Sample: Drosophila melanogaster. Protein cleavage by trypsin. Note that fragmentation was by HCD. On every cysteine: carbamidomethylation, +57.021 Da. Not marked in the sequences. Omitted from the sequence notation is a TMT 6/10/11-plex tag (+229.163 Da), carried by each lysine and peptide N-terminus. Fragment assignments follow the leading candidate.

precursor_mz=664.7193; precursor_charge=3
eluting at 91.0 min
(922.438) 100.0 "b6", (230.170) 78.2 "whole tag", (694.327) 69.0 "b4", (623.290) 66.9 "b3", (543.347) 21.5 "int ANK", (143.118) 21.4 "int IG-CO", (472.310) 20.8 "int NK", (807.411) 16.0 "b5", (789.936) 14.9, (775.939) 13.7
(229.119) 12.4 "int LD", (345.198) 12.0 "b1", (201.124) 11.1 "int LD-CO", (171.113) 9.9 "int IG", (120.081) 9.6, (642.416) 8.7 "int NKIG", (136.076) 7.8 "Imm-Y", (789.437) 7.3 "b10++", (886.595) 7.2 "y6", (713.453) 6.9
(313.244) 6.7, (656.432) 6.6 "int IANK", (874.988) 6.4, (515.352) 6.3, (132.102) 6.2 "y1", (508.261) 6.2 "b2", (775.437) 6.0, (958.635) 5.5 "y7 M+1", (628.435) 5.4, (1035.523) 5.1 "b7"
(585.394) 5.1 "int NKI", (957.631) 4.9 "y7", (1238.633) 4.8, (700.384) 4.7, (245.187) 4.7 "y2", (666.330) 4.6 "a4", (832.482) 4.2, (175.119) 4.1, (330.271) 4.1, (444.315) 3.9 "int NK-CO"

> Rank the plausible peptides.
* DYDALDIANKIGII | 0.99